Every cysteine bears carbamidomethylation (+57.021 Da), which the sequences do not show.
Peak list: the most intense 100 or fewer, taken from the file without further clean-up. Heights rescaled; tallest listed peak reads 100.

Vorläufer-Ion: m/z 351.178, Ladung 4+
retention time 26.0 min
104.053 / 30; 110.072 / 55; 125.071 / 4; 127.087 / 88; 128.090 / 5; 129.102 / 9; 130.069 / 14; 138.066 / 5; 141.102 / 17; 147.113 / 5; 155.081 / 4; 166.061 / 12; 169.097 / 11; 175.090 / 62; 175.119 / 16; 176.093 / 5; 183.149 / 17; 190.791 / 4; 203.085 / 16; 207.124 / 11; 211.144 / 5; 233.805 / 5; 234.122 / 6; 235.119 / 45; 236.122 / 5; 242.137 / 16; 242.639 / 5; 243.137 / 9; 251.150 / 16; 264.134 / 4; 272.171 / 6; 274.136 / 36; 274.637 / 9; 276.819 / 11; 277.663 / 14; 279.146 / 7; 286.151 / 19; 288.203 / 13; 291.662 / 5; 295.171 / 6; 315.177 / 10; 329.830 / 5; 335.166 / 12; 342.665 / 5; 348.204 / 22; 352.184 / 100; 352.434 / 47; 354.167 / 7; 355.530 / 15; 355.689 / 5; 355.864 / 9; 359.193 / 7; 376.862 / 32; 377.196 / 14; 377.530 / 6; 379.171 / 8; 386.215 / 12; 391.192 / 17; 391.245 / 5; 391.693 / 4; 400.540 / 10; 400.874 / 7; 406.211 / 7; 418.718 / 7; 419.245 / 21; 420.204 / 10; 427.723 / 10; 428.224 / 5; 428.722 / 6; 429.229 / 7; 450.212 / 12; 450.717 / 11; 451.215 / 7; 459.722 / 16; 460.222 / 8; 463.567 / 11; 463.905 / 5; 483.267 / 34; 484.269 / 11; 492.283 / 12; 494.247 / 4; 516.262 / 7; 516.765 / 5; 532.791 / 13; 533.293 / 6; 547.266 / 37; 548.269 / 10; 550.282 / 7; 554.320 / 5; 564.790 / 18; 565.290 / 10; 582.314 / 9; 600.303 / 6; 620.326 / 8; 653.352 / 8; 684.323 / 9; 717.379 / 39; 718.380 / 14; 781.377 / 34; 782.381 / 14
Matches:
#1 AMAPLHPHPAGM(+15.99)R (prob. 99%)
Modifications: oxidation on M12
Theoretical neutral mass: 1400.6805 Da
From protein: Polymerase delta-interacting protein 3 (POLDIP3, Q9BY77)
Residues: 156-168
Precursor neutral mass: 1400.683 Da
Order not shown by the fragments: A1-M2, G11-M12
Explained peaks: 104.053 imm. M, 110.072 imm. H, 175.090 a2, 175.119 y1, 176.093 a2 isotope, 203.085 b2, 242.137 y5-64^2, 242.639 y5-64^2 isotope, 274.136 y5^2, 274.637 y5^2 isotope, 315.177 y3-64, 342.665 y6^2, 348.204 internal-PLH, 359.193 y7-64^2, 376.862 y10^3, 377.196 y10^3 isotope, 377.530 y10^3 2nd isotope, 379.171 y3, 386.215 y4-64, 391.192 y7^2, 391.693 y7^2 isotope, 400.540 y11^3, 400.874 y11^3 isotope, 427.723 y8-64^2, 428.224 y8-64^2 isotope, 428.722 y8-64^2 2nd isotope, 450.212 y4, 451.215 y4 isotope, 459.722 y8^2, 460.222 y8^2 isotope, 483.267 y5-64, 484.269 y5-64 isotope, 516.262 y9^2, 516.765 y9^2 isotope, 532.791 y10-64^2, 533.293 y10-64^2 isotope, 547.266 y5, 548.269 y5 isotope, 564.790 y10^2, 565.290 y10^2 isotope, 582.314 internal-PLHPH, 600.303 y11^2, 620.326 y6-64, 684.323 y6, 717.379 y7-64, 718.380 y7-64 isotope, 781.377 y7, 782.381 y7 isotope

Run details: The sample analysed here came from Homo sapiens. Protease for the digest: trypsin. Frag. method: HCD.